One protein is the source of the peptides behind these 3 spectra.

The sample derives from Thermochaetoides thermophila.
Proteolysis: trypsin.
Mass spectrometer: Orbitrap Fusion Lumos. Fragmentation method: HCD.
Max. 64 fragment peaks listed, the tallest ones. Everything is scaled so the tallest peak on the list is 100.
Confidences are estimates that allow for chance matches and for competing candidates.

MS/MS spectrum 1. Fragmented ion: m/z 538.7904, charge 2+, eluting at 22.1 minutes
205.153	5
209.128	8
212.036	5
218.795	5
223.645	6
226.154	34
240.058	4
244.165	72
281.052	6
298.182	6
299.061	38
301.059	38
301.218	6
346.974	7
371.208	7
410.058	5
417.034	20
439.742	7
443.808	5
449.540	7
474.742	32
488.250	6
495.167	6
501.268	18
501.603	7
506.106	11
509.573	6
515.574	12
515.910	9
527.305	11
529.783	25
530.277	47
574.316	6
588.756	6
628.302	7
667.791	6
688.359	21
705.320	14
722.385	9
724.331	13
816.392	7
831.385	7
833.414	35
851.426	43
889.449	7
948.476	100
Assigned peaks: 244.165 is y2; 574.316 is y5; 688.359 is y6; 851.426 is y7; 948.476 is y8; 474.742 is y8^2; 226.154 is b2; 833.414 is b7; 209.128 is b2-17; 371.208 is b3-18; 816.392 is b7-17; 529.783 is p-18^2; 530.277 is p-17^2; 705.320 is internal PYNTTQ
Best hit: KPYNTTQPK
Reliability: 0.99

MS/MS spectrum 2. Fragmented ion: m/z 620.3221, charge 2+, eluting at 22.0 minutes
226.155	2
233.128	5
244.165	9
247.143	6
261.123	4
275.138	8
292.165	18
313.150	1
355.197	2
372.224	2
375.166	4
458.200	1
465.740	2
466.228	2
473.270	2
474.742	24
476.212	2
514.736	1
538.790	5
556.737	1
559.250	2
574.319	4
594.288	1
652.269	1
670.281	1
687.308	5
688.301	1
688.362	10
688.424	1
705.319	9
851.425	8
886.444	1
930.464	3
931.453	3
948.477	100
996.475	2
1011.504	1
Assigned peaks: 244.165 is y2; 372.224 is y3; 473.270 is y4; 574.319 is y5; 688.362 is y6; 851.425 is y7; 948.477 is y8; 474.742 is y8^2; 538.790 is y9^2; 292.165 is b2; 996.475 is b8; 226.155 is y2-18; 355.197 is y3-17; 930.464 is y8-18; 931.453 is y8-17; 465.740 is y8-18^2; 466.228 is y8-17^2; 275.138 is b2-17; 233.128 is internal PY-28; 261.123 is internal PY; 375.166 is internal PYN; 476.212 is internal PYNT; 705.319 is internal PYNTTQ
Best hit: YKPYNTTQPK
Reliability: 0.99

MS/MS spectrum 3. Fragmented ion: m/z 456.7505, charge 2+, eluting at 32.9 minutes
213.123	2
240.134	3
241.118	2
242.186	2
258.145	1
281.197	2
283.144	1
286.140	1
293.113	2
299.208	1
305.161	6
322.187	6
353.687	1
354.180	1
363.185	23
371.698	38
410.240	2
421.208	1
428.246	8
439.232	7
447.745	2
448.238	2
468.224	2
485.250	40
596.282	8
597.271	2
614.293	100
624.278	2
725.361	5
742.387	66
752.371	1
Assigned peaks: 322.187 is y2; 485.250 is y3; 614.293 is y4; 742.387 is y5; 371.698 is y5^2; 299.208 is b3; 428.246 is b4; 305.161 is y2-17; 468.224 is y3-17; 596.282 is y4-18; 597.271 is y4-17; 725.361 is y5-17; 363.185 is y5-17^2; 281.197 is b3-18; 410.240 is b4-18; 447.745 is p-18^2; 448.238 is p-17^2; 240.134 is internal KE-18; 242.186 is internal LK; 258.145 is internal KE; 293.113 is internal EY; 421.208 is internal KEY
Best hit: GLKEYFR
Reliability: 0.98

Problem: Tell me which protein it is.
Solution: NADH dehydrogenase [ubiquinone] 1 alpha subcomplex subunit (CTHT_0027690, G0S775, Chaetomium thermophilum).

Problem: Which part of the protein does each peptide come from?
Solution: GLKEYFR (132-138), YKPYNTTQPK (231-240), KPYNTTQPK (232-240).

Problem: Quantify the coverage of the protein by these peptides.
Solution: Covered: 17 of 251 residues = 7%.